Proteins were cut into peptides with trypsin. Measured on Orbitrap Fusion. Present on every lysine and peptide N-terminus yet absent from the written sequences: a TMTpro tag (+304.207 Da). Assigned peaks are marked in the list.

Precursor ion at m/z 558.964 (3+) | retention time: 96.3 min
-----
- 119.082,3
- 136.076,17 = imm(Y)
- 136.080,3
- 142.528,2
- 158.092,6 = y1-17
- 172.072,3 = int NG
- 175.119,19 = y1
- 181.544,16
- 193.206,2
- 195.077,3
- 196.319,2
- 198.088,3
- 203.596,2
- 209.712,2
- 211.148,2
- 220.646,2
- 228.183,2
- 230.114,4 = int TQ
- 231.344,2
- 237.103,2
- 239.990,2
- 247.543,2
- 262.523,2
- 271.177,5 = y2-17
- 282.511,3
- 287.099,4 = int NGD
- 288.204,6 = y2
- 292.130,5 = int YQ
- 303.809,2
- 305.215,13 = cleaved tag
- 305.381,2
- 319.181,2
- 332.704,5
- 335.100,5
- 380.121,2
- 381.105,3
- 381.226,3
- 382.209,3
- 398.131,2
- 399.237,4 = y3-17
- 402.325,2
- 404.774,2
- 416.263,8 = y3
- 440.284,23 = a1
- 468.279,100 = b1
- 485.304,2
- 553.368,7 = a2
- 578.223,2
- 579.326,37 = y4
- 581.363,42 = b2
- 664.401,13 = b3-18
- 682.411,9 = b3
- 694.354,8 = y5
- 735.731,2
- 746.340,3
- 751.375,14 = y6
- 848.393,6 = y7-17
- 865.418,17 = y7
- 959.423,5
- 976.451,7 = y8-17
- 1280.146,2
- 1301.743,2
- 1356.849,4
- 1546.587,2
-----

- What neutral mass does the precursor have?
  1673.870 Da, found by subtracting 1.00728 from the m/z and multiplying the difference by 3.

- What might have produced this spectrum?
  YITQNGDYQLR
Conf.: confident
Close rivals: n/a

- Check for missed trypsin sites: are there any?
  Zero.